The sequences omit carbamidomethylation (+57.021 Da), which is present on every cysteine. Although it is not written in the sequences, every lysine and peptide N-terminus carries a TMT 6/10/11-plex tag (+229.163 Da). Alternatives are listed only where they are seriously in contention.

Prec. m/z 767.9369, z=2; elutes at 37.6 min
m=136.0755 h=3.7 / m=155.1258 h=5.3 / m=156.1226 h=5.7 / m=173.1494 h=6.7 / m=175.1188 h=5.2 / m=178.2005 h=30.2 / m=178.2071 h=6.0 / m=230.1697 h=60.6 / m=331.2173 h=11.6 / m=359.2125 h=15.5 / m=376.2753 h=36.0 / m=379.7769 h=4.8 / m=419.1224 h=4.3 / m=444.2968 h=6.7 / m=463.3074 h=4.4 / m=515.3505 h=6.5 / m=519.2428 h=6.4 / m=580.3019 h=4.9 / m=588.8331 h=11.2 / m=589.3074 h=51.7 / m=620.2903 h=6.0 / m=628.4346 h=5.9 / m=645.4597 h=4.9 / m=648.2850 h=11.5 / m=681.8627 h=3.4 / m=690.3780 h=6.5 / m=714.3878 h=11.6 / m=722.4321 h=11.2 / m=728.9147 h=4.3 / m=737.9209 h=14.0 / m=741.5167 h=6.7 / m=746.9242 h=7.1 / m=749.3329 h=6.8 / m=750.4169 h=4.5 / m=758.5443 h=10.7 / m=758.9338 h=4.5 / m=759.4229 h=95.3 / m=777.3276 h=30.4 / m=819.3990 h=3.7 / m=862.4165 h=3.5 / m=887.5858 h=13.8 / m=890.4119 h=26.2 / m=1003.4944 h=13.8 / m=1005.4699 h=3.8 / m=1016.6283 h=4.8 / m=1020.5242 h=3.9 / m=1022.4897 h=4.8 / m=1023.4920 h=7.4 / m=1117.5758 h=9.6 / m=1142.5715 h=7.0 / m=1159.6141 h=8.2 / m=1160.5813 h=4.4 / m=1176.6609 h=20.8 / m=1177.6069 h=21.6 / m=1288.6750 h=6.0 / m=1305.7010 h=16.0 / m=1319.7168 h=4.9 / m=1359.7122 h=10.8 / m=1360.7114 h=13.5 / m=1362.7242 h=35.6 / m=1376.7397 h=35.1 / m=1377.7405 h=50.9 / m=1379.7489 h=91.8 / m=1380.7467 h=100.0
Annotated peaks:
  376.2753 y1 +K
  645.4597 y3 +IR
  758.5443 y4 +I
  379.7769 y4²⁺
  887.5858 y5 +E
  444.2968 y5²⁺
  1016.6283 y6 +E
  1176.6609 y7 +C
  588.8331 y7²⁺
  359.2125 b1 +E
  519.2428 b2 +C
  648.2850 b3 +E
  777.3276 b4 +E
  890.4119 b5 +I
  1003.4944 b6 +I
  580.3019 b7²⁺ +R
  515.3505 y2-NH3
  628.4346 y3-NH3
  741.5167 y4-NH3
  1142.5715 b7-NH3
  331.2173 a1
  620.2903 a3
  749.3329 a4
  862.4165 a5
  758.9338 parent-H2O²⁺
  759.4229 parent-NH3²⁺
  419.1224 internal CEE
  230.1697 whole tag
Possible identities:
1) ECEEIIRK, 99%
Mods: only the fixed ones | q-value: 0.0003 | Protein: Fibrinogen beta chain (Fgb, Q8K0E8) | Organism: Mus musculus | Measured neutral mass: 1533.859 Da

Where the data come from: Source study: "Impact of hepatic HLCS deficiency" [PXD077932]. Sample organism: Mus musculus. Liver lysed in 8 M urea/TEAB, digested with LysC and trypsin, TMT 10-plex labelled, basic pH reverse-phase fractionation into 24 fractions, each run 2 h on Easy nLC 1200 with Orbitrap Fusion Lumos, HCD MS2. Recorded for this sample: run type: fraction series; material: liver; genotype: Hlcs floxed; time: 24 h fasted; tmt mix: eGFP-injected control and iCre-injected Hlcs liver knockout; fraction: 17. Protease for the digest: trypsin. Fragmentation was carried out by HCD, with Orbitrap Fusion Lumos as the instrument.